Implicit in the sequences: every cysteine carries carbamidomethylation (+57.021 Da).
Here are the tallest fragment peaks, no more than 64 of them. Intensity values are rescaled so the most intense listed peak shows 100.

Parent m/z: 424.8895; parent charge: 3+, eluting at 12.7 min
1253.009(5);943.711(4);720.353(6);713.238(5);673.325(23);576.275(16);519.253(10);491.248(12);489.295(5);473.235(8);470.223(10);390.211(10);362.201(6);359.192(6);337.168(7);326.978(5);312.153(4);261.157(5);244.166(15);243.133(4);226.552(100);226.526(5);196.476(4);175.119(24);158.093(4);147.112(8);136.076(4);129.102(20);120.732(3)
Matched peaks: 175.12 = y1 +R, 390.21 = y3 +SQ, 519.25 = y4 +E, 576.28 = y5 +G, 673.33 = y6 +P, 337.17 = y6++, 359.19 = b3 +TKE, 158.09 = y1-NH3
Proposed sequence: TKELQPGESQR (confident, 99%)
Mods: none; Chemical formula: C52H89N17O20; Calculated monoisotopic mass: 1271.6470 Da; Source protein: Beta-glucosidase (SAMN02745226_00449, A0A1M7S474); Location: 657-667; Taxon: Fervidobacterium gondwanense; Observed mass: 1271.647 Da; Residues the ladder does not order: T1-E3, L4-Q5, S9-Q10

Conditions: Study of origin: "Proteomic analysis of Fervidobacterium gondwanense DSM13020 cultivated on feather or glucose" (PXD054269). Derived from Fervidobacterium gondwanense DSM 13020. Conditions of this sample: strain: DSM 13020; genome: CP126501. Proteolytic enzyme: trypsin. MS/MS acquired on Orbitrap Exploris 480.